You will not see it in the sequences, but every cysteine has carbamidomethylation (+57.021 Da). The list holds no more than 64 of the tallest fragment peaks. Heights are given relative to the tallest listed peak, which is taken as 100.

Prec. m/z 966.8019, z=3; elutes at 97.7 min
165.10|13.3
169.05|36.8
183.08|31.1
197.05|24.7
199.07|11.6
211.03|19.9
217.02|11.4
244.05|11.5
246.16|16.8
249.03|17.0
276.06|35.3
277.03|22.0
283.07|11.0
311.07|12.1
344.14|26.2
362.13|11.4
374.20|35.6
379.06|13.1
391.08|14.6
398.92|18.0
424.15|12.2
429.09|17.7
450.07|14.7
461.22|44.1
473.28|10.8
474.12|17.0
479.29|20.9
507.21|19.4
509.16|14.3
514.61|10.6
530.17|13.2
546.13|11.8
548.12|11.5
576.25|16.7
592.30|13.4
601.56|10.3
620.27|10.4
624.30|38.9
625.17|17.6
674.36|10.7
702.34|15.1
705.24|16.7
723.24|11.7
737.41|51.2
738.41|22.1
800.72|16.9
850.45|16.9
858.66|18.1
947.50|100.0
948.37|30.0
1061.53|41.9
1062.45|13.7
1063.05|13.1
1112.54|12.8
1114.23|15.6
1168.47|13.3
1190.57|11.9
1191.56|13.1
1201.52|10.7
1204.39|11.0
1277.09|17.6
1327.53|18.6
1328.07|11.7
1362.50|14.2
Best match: ESYPVFYLFQDGDFENPILYSGAVK
Estimated probability: 99%
Mods: none; Chemical formula: C138H192N28O41; Matched intensity: 43%; Bonds covered: 12 of 24; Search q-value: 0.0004; Stretches of unproven order: E1-S2, Y3-V5, Y7-F14, G22-A23, V24-K25
Assigned peaks: b2-H2O at 199.07 | b2 at 217.02 | y2 at 246.16 | b3-H2O or b6^2+ at 362.13 | y4 at 374.20 | y5 at 461.22 | b5 at 576.25 | y6 at 624.30 | y6 M+1 at 625.17 | b6-H2O at 705.24 | b6 at 723.24 | y7 at 737.41 | y7 M+1 at 738.41 | y8 at 850.45 | y9 at 947.50 | y9 M+1 at 948.37 | y10 at 1061.53 | y10 M+1 at 1062.45 | y11 at 1190.57 | b23^2+ at 1327.53

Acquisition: Protease: trypsin. Dissociation method: HCD. Low-resolution MS/MS; allow 0.5 m/z on fragment masses.